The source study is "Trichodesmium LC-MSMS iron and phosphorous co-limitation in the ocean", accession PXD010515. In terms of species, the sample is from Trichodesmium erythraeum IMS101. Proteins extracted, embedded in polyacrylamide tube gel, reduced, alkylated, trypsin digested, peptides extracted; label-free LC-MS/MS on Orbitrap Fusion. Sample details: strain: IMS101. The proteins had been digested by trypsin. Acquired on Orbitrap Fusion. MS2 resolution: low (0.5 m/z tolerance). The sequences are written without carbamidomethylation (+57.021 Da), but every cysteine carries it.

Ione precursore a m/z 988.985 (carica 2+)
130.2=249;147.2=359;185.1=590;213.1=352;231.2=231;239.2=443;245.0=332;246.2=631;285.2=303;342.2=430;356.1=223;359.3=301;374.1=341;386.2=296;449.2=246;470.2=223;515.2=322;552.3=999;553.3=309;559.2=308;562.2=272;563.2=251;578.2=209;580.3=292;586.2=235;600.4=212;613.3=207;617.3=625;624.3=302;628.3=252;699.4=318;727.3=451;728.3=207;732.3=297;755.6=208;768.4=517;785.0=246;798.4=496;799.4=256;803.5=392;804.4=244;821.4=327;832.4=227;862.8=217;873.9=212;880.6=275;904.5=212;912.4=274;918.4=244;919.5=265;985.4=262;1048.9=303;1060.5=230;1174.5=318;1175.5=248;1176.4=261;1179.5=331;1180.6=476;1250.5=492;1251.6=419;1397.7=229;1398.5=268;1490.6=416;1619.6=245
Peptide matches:
  LVETHFANFDADEELVK, 99%
Chemical formula: C89H133N21O30; Calculated monoisotopic mass: 1975.9527 Da; Bond coverage: 14 of 16; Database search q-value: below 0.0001; Protein's organism: Trichodesmium erythraeum
Peak labels: 130.2 [y1-17], 147.2 [y1], 185.1 [a2], 213.1 [b2], 246.2 [y2], 342.2 [b3], 359.3 [y3], 470.2 [y4-18], 552.3 [a5], 562.2 [b5-18], 580.3 [b5], 600.4 [y5-17], 617.3 [y5], 699.4 [y12^2 or a6], 727.3 [b6], 728.3 [b6 M+1], 732.3 [y6], 768.4 [y13^2], 798.4 [b7], 799.4 [b7 M+1], 803.5 [y7], 804.4 [y7 M+1], 873.9 [y15-18^2], 912.4 [b8], 918.4 [y8], 1174.5 [b10], 1175.5 [b10 M+1], 1179.5 [y10], 1250.5 [y11], 1251.6 [y11 M+1], 1397.7 [y12]